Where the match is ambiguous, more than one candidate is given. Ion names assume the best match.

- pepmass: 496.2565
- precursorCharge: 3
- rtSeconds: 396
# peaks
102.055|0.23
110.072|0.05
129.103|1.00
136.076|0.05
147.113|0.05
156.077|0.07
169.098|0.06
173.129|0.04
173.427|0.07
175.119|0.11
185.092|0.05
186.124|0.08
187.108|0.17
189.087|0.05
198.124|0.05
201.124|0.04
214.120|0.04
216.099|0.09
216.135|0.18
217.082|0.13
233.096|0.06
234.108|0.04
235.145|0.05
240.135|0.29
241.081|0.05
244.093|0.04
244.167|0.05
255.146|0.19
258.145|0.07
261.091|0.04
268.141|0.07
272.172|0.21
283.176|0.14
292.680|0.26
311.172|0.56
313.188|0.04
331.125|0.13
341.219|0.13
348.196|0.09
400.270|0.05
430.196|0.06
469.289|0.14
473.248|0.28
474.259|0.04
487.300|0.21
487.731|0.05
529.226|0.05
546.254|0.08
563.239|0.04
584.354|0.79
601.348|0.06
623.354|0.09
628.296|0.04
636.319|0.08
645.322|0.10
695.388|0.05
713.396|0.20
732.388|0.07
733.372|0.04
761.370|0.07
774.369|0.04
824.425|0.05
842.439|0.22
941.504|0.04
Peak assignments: [(102.055, "Imm-E"), (175.119, "y1"), (185.092, "int PS"), (186.124, "int NV-CO"), (189.087, "int SE-CO"), (198.124, "b2-H2O"), (214.120, "int NV"), (216.099, "int EN-CO"), (216.135, "b2"), (217.082, "int SE"), (235.145, "y4-H2O++"), (244.093, "int EN"), (255.146, "y2-NH3"), (272.172, "y2"), (292.680, "y5++"), (313.188, "int PSK"), (331.125, "int SEN"), (348.196, "y6-H2O++"), (400.270, "y3"), (430.196, "int SENV"), (469.289, "y4-H2O"), (487.300, "y4"), (529.226, "b5-NH3"), (546.254, "b5"), (584.354, "y5"), (628.296, "b6-NH3"), (636.319, "y11++"), (645.322, "b6"), (695.388, "y6-H2O"), (713.396, "y6"), (774.369, "b7"), (824.425, "y7-H2O"), (842.439, "y7"), (941.504, "y8")]
Best match: SKSENVEEPSKPR
Estimated confidence: 0.95
Mods: none
Theoretical neutral mass: 1485.7423 Da
Mass error: +3.6 ppm
Share of listed intensity explained: 53%
Backbone bonds with an ion: 9 of 12
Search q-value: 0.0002
Neutral mass: 1485.748 Da

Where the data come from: The material is from Arabidopsis thaliana. Proteolysis was carried out with trypsin. Recorded with HCD fragmentation (instrument: Q Exactive).